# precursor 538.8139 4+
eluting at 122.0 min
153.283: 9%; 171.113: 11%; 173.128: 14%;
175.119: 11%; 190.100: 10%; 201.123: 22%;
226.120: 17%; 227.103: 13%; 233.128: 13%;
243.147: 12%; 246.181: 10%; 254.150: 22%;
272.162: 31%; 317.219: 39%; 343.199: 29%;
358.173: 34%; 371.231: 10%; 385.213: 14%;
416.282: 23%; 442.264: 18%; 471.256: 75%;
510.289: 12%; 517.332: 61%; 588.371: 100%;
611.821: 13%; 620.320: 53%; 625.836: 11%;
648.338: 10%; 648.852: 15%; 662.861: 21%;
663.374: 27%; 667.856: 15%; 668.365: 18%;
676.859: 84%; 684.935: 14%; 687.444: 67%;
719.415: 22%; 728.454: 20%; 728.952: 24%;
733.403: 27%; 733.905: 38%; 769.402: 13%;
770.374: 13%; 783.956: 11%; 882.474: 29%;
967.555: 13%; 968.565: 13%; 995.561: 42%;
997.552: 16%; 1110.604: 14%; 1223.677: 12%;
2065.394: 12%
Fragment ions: 246.181 is y2+ +VK, 317.219 is y3+ +A, 416.282 is y4+ +V, 517.332 is y5+ +T, 588.371 is y6+ +A, 687.444 is y7+ +V, 684.935 is y13++, 728.454 is y14++ +S, 243.147 is b2+ +NK, 358.173 is b3+ +D, 471.256 is b4+ +L, 620.320 is b11++, 676.859 is b12++ +L, 733.403 is b13++ +I, 783.956 is y15-H2O++, 226.120 is b2-NH3+, 667.856 is b12-H2O++, 171.113 is internal VA, 173.128 is internal TV-CO, 201.123 is internal TV, 227.103 is internal PE, 254.150 is internal SAL-H2O, 272.162 is internal SAL, 343.199 is internal ATVA, 371.231 is internal VATV, 728.952 is y14++ M+1, 733.905 is b13++ M+1
Ranking:
1) NKDLPESALRDLIVATVAVK (near certain, 99%)
Modifications: none; Formula: C95H166N26O30; Monoisotopic mass: 2151.2263 Da; Precursor error: +0.1 ppm; Species: Mus musculus; Neutral mass: 2151.226 Da; Residues the ladder does not order: N1-K2, P5-E6, A8-D11, V19-K20

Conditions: The sample under study is from Mus musculus. Cleavage enzyme: trypsin. MS/MS on Orbitrap Exploris 480, fragmentation by HCD.